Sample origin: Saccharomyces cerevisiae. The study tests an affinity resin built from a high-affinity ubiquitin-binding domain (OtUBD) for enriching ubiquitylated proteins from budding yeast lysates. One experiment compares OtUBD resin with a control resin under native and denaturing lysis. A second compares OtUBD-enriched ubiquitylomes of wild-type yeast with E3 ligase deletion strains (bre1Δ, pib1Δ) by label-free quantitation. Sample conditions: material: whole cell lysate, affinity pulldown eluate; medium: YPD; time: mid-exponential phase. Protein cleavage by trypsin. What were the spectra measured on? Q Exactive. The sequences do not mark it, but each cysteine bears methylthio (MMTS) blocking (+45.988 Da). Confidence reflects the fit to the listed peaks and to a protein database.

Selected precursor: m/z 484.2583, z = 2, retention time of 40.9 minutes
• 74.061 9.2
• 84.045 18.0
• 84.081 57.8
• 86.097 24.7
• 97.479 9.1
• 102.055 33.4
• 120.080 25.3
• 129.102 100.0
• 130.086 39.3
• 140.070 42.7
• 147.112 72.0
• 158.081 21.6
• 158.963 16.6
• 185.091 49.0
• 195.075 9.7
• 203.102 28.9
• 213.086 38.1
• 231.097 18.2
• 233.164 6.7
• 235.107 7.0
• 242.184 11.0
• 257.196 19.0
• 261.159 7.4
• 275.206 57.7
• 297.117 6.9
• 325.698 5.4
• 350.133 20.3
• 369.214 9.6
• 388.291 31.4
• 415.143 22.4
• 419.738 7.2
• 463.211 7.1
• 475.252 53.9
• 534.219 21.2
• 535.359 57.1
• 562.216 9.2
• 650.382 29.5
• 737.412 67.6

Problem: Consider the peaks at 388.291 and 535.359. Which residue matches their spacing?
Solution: The gap comes to 147.068. The residue that fits is phenylalanine (F), residue mass 147.068.

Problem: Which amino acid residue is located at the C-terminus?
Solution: Lysine, written K.

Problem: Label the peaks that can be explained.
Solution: 147.112 y1 +K | 275.206 y2 +K | 388.291 y3 +I | 535.359 y4 +F | 650.382 y5 +N(deam) | 325.698 y5++ | 737.412 y6 +S | 369.214 y6++ | 419.738 y7++ +T | 231.097 b2 +ET | 129.102 y1-H2O | 130.086 y1-NH3 | 257.196 y2-H2O | 213.086 b2-H2O | 415.143 b4-H2O | 562.216 b5-H2O | 102.055 a1 | 203.102 a2 | 475.252 parent-H2O++ | 233.164 int(FI-CO) | 242.184 int(IK) | 261.159 int(FI) | 350.133 int(SN(deam)F) | 74.061 Imm-T | 84.045 Imm-E-H2O | 84.081 Imm-K-NH3 | 86.097 Imm-L/I | 120.080 Imm-F

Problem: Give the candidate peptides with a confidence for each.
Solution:
1) ETSN(deam)FIKK (prob. 0.99)

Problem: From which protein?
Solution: Elongation factor 1-alpha (TEF1, P02994), residues 171 to 178.

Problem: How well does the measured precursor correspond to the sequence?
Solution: m/z calculated: 484.2584. Resulting error: -0.2 ppm.

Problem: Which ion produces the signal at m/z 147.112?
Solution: The signal at m/z 147.112 is annotated y1: the last residue (K), charge 1+.

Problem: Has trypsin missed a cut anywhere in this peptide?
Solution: Number missed: 1, directly after K7.